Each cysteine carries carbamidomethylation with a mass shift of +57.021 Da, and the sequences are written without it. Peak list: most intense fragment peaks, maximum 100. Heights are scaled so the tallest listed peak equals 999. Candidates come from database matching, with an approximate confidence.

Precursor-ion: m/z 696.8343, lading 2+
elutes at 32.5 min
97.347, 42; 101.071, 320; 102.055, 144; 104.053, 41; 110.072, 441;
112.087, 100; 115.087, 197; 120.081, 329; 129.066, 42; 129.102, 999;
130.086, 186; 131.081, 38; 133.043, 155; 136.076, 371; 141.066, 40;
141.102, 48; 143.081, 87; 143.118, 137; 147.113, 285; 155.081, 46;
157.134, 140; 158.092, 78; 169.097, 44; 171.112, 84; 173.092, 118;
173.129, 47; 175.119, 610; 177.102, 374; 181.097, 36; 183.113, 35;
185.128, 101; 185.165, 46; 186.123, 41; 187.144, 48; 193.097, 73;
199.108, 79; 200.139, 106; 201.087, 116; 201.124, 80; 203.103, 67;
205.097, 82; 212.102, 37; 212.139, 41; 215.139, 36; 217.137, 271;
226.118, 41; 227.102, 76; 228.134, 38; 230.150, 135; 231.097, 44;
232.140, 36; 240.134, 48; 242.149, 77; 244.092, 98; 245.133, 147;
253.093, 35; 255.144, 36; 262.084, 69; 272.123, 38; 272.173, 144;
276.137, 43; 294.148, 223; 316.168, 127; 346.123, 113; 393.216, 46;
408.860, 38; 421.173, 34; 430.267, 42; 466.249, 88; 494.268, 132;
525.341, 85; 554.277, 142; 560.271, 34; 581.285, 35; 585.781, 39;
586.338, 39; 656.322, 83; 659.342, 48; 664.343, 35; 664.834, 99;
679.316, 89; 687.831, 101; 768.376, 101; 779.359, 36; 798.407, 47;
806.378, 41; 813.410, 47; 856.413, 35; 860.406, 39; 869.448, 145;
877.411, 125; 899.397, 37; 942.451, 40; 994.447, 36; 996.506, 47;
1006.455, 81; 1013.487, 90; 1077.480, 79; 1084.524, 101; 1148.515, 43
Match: MLAAEAM(ox)VEQQR 0.99
Modified residues: oxidation on M7
Theoretical neutral mass: 1391.6537 Da
Precursor error: +0.2 ppm
Explained intensity: 26%
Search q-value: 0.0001
Interpreted peaks: immonium Q (101.071), immonium E (102.055), immonium M (104.053), immonium R-NH3 (112.087), y(1)-NH3 (158.092), y(1) (175.119), a(2) (217.137), b(2) (245.133), b(3) (316.168), y(4) (560.271), y(5) (659.342), parent-CH4SO(2+) (664.834), parent-H2O(2+) (687.831), y(6) (806.378), y(7)-CH4SO (813.410), y(7)-NH3 (860.406), y(7) (877.411), y(8)-CH4SO (942.451), y(8) (1006.455), y(9)-CH4SO (1013.487), y(9) (1077.480), y(10)-CH4SO (1084.524), y(10) (1148.515)

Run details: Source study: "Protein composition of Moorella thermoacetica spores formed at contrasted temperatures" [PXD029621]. Sample: Moorella thermoacetica ATCC 39073. Conditions of this sample: strain: ATCC 39073; material: spores; treatment: sporulation at 55 °C; medium: meat liver agar; extract: total spore protein extract. Proteolytic enzyme: trypsin. Data were collected with HCD fragmentation on Exactive Plus.